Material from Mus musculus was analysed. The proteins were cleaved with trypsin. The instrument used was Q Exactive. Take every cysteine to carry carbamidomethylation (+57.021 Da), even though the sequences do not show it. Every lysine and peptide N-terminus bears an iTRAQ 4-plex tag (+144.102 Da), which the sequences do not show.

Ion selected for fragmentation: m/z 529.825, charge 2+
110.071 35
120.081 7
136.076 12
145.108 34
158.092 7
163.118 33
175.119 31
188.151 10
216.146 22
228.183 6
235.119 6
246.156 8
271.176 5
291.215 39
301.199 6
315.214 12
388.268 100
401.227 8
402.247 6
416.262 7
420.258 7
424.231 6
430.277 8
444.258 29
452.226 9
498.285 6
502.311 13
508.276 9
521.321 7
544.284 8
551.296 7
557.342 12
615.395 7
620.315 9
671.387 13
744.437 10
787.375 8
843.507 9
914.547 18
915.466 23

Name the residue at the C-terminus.
K, lysine.

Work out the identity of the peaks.
291.215 y1
388.268 y2
502.311 y3
615.395 y4
744.437 y5
843.507 y6
216.146 b1
315.214 b2
444.258 b3
557.342 b4
671.387 b5
188.151 a1
416.262 a3
145.108 whole tag

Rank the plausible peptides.
AVELNPK
Chance of being right: 0.99
Lower-ranked matches: none in contention

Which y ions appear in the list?
y1, y2, y3, y4, y5 and y6.

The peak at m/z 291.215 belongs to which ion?
The ion y1 gives the peak at m/z 291.215; it corresponds to the last residue (K), charge 1+.

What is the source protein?
Mitochondrial import receptor subunit TOM70 (Tomm70, Q9CZW5), residues 182 to 188 (not unique: other genes encoding it, 1).

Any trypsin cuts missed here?
The peptide contains none.